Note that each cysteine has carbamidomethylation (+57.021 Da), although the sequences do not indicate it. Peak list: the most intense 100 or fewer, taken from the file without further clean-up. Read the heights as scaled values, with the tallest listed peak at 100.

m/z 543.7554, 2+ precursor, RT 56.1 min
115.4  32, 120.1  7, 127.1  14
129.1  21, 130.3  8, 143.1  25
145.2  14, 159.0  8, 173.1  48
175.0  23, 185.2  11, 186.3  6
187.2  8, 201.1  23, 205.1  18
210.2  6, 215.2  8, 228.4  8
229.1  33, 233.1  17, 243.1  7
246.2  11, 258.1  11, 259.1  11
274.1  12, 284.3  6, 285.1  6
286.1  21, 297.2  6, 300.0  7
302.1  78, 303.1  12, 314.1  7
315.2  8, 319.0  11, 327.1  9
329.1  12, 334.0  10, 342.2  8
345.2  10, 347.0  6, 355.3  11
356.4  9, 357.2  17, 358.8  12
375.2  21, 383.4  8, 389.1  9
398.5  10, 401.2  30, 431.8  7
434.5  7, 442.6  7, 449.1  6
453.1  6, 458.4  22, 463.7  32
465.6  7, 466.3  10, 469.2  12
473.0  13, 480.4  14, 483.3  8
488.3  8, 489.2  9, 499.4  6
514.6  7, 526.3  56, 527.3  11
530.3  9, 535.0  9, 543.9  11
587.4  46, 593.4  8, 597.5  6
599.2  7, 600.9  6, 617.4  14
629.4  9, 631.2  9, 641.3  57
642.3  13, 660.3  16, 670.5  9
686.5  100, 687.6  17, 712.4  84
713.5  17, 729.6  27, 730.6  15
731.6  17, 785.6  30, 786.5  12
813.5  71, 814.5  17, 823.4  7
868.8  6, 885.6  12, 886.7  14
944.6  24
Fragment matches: 175.0 y(1), 469.2 y(3), 526.3 y(4), 641.3 y(5), 712.4 y(6), 813.5 y(7), 944.6 y(8), 473.0 y(8)(2+), 143.1 b(2), 274.1 b(3), 375.2 b(4), 357.2 b(4)-18, 115.4 a(2), 246.2 a(3), 535.0 prec-18(2+), 120.1 F immonium, 527.3 y(4) isotope, 642.3 y(5) isotope, 713.5 y(6) isotope, 814.5 y(7) isotope
Best candidate: AAMTADGFFR (confident, 99%)
Chemical formula: C48H71N13O14S | Theoretical neutral mass: 1085.4964 Da | Mass error: -0.2 ppm | Intensity explained: 32% | Backbone bonds with an ion: 7 of 9 | Observed mass: 1085.496 Da | Residues the ladder does not order: none

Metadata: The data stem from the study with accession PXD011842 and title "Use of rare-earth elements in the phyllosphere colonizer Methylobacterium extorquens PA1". The biological source of the sample is Methylorubrum extorquens PA1. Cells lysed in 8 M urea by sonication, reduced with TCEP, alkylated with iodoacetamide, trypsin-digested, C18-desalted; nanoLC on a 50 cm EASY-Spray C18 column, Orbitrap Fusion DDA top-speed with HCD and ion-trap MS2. Experimental condition: strain: PA1; material: bacterial cells. Enzyme used for proteolysis: trypsin. Spectra from Orbitrap Fusion, fragmentation method HCD. Fragment m/z values are accurate only to about 0.5.